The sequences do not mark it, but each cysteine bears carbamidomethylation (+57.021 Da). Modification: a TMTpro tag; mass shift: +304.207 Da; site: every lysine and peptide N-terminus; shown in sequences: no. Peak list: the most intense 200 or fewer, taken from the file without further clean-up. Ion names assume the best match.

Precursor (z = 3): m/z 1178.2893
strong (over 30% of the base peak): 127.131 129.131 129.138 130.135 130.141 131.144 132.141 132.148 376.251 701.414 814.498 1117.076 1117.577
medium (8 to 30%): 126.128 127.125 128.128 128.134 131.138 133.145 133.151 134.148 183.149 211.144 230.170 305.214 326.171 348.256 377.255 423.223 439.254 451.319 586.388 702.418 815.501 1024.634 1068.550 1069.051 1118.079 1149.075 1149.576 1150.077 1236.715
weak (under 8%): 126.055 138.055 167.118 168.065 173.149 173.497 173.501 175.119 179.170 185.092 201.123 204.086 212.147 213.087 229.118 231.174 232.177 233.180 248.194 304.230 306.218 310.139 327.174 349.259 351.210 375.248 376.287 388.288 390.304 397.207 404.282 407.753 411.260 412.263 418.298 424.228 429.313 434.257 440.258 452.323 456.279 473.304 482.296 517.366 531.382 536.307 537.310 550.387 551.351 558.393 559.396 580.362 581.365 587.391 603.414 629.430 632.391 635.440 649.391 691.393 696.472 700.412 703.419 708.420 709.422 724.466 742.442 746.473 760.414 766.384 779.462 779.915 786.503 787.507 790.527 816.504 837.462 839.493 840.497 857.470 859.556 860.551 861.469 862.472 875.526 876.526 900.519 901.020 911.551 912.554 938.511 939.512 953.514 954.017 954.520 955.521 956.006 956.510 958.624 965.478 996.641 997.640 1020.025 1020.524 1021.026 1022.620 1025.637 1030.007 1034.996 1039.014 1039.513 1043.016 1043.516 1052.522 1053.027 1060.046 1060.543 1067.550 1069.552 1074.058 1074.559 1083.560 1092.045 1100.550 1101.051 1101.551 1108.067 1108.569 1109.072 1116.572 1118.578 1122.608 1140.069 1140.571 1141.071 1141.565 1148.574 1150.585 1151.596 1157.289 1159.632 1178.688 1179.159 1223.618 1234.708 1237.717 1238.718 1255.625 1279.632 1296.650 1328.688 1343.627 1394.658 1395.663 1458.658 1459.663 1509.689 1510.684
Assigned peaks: 126.128 -> reporter, 127.125 -> reporter, 127.131 -> reporter, 128.128 -> reporter, 128.134 -> reporter, 129.131 -> reporter, 129.138 -> reporter, 130.135 -> reporter, 130.141 -> reporter, 131.138 -> reporter, 131.144 -> reporter, 132.141 -> reporter, 132.148 -> reporter, 133.145 -> reporter, 133.151 -> reporter, 134.148 -> reporter, 183.149 -> internal PL-CO, 185.092 -> internal PD-CO, 201.123 -> internal LD-CO, 211.144 -> internal PL, 212.147 -> internal PL isotope, 213.087 -> internal PD, 229.118 -> internal LD, 305.214 -> whole tag, 306.218 -> whole tag isotope, 310.139 -> internal PDP, 326.171 -> internal PLD, 327.174 -> internal PLD isotope, 348.256 -> a1, 349.259 -> a1 isotope, 376.251 -> b1, 377.255 -> b1 isotope, 423.223 -> internal PIPD, 424.228 -> internal PIPD isotope, 439.254 -> internal PLDI, 440.258 -> internal PLDI isotope, 451.319 -> y1, 452.323 -> y1 isotope, 473.304 -> b2, 536.307 -> internal PLDIP, 537.310 -> internal PLDIP isotope, 558.393 -> a3, 559.396 -> a3 isotope, 580.362 -> y2, 581.365 -> y2 isotope, 586.388 -> b3, 587.391 -> b3 isotope, 649.391 -> internal PLDIPI, 691.393 -> y3-NH3, 701.414 -> b4, 702.418 -> b4 isotope, 703.419 -> b4 2nd isotope, 708.420 -> y3, 709.422 -> y3 isotope, 724.466 -> internal PPPK, 742.442 -> internal PPKD, 760.414 -> internal PKDD, 786.503 -> a5, 787.507 -> a5 isotope, 814.498 -> b5, 815.501 -> b5 isotope, 816.504 -> b5 2nd isotope, 837.462 -> y4, 839.493 -> internal PPPKD, 840.497 -> internal PPPKD isotope, 857.470 -> internal PPKDD, 911.551 -> b6, 912.554 -> b6 isotope, 938.511 -> y5, 939.512 -> y5 isotope, 954.520 -> internal PPPKDD, 955.521 -> internal PPPKDD isotope, 996.641 -> a7, 997.640 -> a7 isotope, 1024.634 -> b7, 1025.637 -> b7 isotope, 1043.016 -> y12-H2O(2+), 1043.516 -> y12-NH3(2+), 1067.550 -> y6, 1068.550 -> y13-CH4SO(2+), 1069.051 -> y13-CH4SO(2+) isotope, 1069.552 -> y13-CH4SO(2+) 2nd isotope, 1092.045 -> y13-NH3(2+), 1100.550 -> y13(2+), 1101.051 -> y13(2+) isotope, 1101.551 -> y13(2+) 2nd isotope, 1117.076 -> y14-CH4SO(2+), 1117.577 -> y14-CH4SO(2+) isotope, 1118.079 -> y14-CH4SO(2+) 2nd isotope, 1118.578 -> y14-CH4SO(2+) 3rd isotope, 1140.069 -> y14-H2O(2+), 1140.571 -> y14-NH3(2+), 1141.071 -> y14-NH3(2+) isotope, 1141.565 -> y14-NH3(2+) 2nd isotope, 1149.075 -> y14(2+), 1149.576 -> y14(2+) isotope, 1150.077 -> y14(2+) 2nd isotope, 1150.585 -> y7-CH4SO, 1151.596 -> y7-CH4SO isotope, 1236.715 -> b9, 1237.717 -> b9 isotope, 1238.718 -> b9 2nd isotope, 1279.632 -> y8-CH4SO, 1343.627 -> y8, 1394.658 -> y9-CH4SO, 1395.663 -> y9-CH4SO isotope, 1458.658 -> y9, 1459.663 -> y9 isotope, 1509.689 -> y10-CH4SO, 1510.684 -> y10-CH4SO isotope
Proposed peptides: {"APLDIPIPDPPPKDDEM(+15.99)ETEQEK": "99%"}
PTMs: oxidation on M17; Elemental formula: C137[13C]21H253N29[15N]6O52S; Calculated monoisotopic mass: 3531.8476 Da; Error: -0.4 ppm; Explained intensity: 87%; Backbone bonds with an ion: 17 of 22; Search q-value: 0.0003

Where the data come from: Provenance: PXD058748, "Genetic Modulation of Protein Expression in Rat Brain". Sample organism: Rattus norvegicus. The sample: material: whole brain. The sample was digested using trypsin. Instrument: Orbitrap Fusion (fragmentation by HCD).